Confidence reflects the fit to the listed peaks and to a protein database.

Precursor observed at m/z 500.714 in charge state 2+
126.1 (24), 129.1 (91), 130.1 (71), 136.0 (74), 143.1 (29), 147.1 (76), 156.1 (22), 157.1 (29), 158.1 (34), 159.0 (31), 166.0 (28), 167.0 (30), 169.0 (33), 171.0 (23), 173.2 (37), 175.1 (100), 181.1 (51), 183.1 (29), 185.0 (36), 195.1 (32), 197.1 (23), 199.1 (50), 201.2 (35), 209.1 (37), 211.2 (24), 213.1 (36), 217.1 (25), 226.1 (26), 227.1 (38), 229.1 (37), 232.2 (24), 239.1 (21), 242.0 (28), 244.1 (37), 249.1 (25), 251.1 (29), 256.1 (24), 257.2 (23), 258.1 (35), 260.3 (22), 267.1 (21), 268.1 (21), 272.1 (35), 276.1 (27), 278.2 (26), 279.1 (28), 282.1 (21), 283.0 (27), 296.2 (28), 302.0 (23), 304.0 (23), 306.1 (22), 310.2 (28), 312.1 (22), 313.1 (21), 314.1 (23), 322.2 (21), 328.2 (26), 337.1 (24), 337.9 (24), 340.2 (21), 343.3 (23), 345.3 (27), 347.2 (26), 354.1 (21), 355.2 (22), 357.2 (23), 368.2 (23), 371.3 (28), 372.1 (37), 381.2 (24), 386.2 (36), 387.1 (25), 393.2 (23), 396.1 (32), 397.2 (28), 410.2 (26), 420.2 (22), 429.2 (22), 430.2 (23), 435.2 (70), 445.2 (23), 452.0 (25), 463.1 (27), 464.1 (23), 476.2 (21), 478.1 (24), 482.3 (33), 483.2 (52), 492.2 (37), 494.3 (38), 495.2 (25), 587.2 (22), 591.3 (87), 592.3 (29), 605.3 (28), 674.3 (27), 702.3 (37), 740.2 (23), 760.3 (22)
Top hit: MPT[+79.9663]PPSYK
Estimated confidence: secure, 99%
Other contenders: none
Formula: C42H66N9O15PS | Calculated monoisotopic mass: 999.4137 Da | From protein: Transketolase (Tkt, P40142) | Protein's organism: Mus musculus | Measured neutral mass: 999.413 Da | Order taken from the database: P5-S6
Peak assignments:
129.1  y1-18
136.0  Y immonium
147.1  y1
201.2  a2
211.2  b2-18
229.1  b2
310.2  y2
312.1  b3-98
410.2  b3
435.2  y7(2+)
494.3  y4
591.3  y5
592.3  y5 isotope
674.3  y6-98

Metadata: The sample derives from Mus musculus. The instrument was Orbitrap Fusion Lumos. Low-resolution MS/MS; allow 0.5 m/z on fragment masses.